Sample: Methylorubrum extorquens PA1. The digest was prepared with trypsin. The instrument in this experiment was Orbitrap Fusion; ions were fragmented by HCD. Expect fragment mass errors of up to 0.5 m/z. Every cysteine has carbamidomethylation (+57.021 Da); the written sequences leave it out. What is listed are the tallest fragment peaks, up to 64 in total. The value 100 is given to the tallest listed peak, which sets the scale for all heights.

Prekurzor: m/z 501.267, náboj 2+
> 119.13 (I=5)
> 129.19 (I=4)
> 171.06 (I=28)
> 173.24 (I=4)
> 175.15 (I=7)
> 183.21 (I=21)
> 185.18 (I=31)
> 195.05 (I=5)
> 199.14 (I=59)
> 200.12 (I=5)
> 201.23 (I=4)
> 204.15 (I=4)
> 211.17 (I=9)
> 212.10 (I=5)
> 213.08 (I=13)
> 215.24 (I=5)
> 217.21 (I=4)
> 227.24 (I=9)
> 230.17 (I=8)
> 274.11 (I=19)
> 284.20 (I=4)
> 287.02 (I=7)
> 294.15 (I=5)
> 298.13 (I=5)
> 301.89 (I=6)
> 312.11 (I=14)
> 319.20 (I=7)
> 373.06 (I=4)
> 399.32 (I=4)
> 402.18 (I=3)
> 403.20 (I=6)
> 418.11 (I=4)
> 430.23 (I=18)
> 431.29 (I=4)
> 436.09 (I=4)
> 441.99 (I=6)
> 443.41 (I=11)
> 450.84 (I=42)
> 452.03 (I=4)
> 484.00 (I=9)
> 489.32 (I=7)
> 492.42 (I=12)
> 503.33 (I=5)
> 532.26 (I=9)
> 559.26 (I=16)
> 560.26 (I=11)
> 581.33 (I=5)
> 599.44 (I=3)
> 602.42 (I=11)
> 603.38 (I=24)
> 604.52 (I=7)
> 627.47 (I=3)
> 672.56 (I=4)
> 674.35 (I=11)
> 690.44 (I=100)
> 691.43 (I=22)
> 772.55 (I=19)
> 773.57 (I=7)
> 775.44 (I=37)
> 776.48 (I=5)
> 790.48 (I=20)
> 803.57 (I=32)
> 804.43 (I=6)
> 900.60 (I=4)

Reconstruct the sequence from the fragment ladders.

The precursor is at m/z 501.267, its charge is 2+, and its neutral mass is 1000.519 Da.

y ladder, read from the C-terminal end, beginning with water plus a proton (19.018):
y1 175.15: +156.13 = R
y2 274.11: +98.96 = V
y3 403.20: +129.09 = E
y4 532.26: +129.06 = E
y5 603.38: +71.12 = A
y6 690.44: +87.06 = S
y7 803.57: +113.13 = L/I
y8 900.60: +97.03 = P
From the final y ion to the whole peptide (MH+): 100.93 = T

Beginning at a proton (1.007), read the b ions from the N-terminus:
b2 199.14: +198.13 = tentatively P + T, or V + V, order unknown
b3 312.11: +112.97 = L/I
b4 399.32: +87.21 = S
b6 599.44: +200.12 = tentatively A + E, or L/I + S, or T + V, order unknown
The gap from the last b ion to the whole peptide (MH+, less water) is 384.08, which corresponds to an open gap

It matches TPISAEEVR, which is 1000.519 Da by calculation. The mass differences alone cannot distinguish L from I.

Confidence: confident
Peaks accounted for: [(690.44, "y6"), (199.14, "b2"), (450.84, "y8(2+)"), (803.57, "y7"), (171.06, "a2"), (603.38, "y5"), (691.43, "y6+i"), (274.11, "y2"), (312.11, "b3"), (492.42, "precursor-H2O(2+)"), (532.26, "y4"), (604.52, "y5+i"), (175.15, "y1"), (403.20, "y3"), (804.43, "y7+i"), (294.15, "b3-H2O"), (581.33, "b6-H2O"), (900.60, "y8"), (284.20, "a3"), (399.32, "b4"), (599.44, "b6")]